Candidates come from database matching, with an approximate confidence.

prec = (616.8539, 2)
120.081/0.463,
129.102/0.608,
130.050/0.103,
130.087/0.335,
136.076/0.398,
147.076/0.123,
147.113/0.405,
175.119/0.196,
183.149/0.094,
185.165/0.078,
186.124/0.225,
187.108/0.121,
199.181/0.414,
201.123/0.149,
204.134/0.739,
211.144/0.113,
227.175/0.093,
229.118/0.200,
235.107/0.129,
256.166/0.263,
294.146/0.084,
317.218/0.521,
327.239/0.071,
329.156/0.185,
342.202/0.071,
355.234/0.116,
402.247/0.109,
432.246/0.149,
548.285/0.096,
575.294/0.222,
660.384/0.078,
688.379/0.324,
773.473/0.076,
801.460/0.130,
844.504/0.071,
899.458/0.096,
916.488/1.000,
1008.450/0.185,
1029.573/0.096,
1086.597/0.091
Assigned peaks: y1+ +K (147.11); y2+ +G (204.13); y3+ +L (317.22); y4+ +D (432.25); b3+ +RGD (329.16); b5+ +VF (575.29); b6+ +L (688.38); b7+ +L (801.46); b8+ +D (916.49); b9+ +L (1029.57); b10+ +G (1086.60); y1-H2O+ (129.10); y1-NH3+ (130.09); y2-H2O+ (186.12); y2-NH3+ (187.11); b8-NH3+ (899.46); a6+ (660.38); internal-LL-CO (199.18); internal-LD-CO (201.12); internal-LL (227.18); internal-LD (229.12); internal-LLD (342.20); imm. F (120.08)
Candidate peptides: {"RGDVFLLDLGK": "confident"}
Chemical formula: C56H93N15O16
Calculated mass: 1231.6925 Da
Error: +0.6 ppm
Matched intensity: 74%
Bond coverage: 7 of 10
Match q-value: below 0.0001
Source protein: Villin-1 (Vil1, Q62468)
Measured neutral mass: 1231.693 Da
Specificity: one end was not made by the enzyme
Residues whose order the peaks leave open: R1-D3, V4-F5

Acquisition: The sample was obtained from Mus musculus. The study examines how loss of complex I subunit NDUFS4, in a mouse model of Leigh syndrome, affects complex I structure, assembly and function. This dataset gives label-free relative quantification of proteins in kidney mitochondrial membranes from wild-type and ndufs4 knockout littermates, with repeated injections of one sample per genotype. Recorded for this sample: material: kidney mitochondrial membranes; genotype: wild type; health: healthy; time: age 4-5 weeks. The peptides come from proteins digested with trypsin. MS instrument: Q Exactive HF | fragmentation: HCD.